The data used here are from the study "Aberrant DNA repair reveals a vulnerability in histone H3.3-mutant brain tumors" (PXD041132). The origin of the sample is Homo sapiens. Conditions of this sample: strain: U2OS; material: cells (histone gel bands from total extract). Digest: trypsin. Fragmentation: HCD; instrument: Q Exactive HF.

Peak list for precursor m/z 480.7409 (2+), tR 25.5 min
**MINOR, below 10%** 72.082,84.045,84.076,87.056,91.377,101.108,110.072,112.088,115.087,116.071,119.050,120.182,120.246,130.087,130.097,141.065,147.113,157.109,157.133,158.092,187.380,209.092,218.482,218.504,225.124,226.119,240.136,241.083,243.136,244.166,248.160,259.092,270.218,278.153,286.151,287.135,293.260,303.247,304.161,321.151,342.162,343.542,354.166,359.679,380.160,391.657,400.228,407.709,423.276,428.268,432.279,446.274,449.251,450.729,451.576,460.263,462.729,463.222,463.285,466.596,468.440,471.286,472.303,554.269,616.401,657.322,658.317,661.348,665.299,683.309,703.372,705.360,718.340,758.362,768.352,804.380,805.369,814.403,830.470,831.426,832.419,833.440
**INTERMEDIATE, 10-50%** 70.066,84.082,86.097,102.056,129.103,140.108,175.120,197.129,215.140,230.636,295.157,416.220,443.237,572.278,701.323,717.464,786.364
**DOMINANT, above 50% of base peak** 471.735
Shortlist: {"EIEERER": "70%", "ELEERER": "30%"}
I/L variants: identical fragment masses.
Neutral mass: 959.467 Da
Annotation for the first candidate:
m/z 84.05: immonium E-H2O
m/z 86.10: immonium L/I
m/z 102.06: a(1)
m/z 112.09: immonium R-NH3
m/z 157.11: y(1)-H2O
m/z 158.09: y(1)-NH3
m/z 175.12: y(1)
m/z 215.14: a(2)
m/z 225.12: b(2)-H2O
m/z 241.08: internal EE-H2O
m/z 243.14: b(2)
m/z 259.09: internal EE
m/z 286.15: y(2)-H2O
m/z 287.14: y(2)-NH3
m/z 295.16: y(4)²⁺
m/z 304.16: y(2)
m/z 354.17: b(3)-H2O
m/z 359.68: y(5)²⁺
m/z 407.71: y(6)-NH3²⁺
m/z 416.22: y(6)²⁺
m/z 443.24: y(3)-NH3
m/z 460.26: y(3)
m/z 471.74: precursor-H2O²⁺
m/z 572.28: y(4)-NH3
m/z 657.32: b(5)
m/z 701.32: y(5)-NH3
m/z 768.35: b(6)-H2O
m/z 786.36: b(6)
m/z 814.40: y(6)-NH3
m/z 831.43: y(6)